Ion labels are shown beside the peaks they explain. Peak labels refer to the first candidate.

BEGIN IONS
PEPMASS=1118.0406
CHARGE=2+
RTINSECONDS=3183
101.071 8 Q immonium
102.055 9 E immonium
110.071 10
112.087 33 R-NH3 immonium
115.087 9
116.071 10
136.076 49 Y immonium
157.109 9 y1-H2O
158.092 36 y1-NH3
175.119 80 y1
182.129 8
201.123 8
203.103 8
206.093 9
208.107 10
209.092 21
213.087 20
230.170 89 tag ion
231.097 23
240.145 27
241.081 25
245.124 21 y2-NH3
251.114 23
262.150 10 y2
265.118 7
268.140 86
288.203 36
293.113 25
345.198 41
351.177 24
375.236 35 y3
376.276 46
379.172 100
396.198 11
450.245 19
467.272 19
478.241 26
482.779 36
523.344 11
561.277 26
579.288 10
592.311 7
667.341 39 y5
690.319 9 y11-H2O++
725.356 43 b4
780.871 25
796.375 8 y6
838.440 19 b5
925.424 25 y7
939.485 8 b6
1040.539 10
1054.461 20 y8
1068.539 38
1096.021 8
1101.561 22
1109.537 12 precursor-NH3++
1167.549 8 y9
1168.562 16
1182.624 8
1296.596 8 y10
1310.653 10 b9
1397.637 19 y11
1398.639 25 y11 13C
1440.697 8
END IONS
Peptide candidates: {"[TMT6plex]-QVTEITEIEEEYEISR, carrying a potassium ion in place of a proton (+37.956 Da) at an undetermined site": 0.90}
Protein: Titin (Ttn, A2ASS6) | Location: 34029-34044

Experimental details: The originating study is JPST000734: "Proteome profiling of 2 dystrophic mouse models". The sample under study is from Mus musculus. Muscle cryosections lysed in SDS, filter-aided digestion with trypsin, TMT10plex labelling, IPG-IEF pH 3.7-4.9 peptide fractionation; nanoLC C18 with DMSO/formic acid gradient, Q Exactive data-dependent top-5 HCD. Conditions of this sample: strain: C57BL/6 background; material: tibialis anterior muscle; health: mixed: healthy and Duchenne muscular dystrophy models; time: 16 weeks of age; multiplexed genotypes: wild type, mdx, mdx52 (3 mice each); fraction: IEF fraction 12. The peptides come from proteins digested with trypsin. Precursors were fragmented using HCD; instrument: Q Exactive.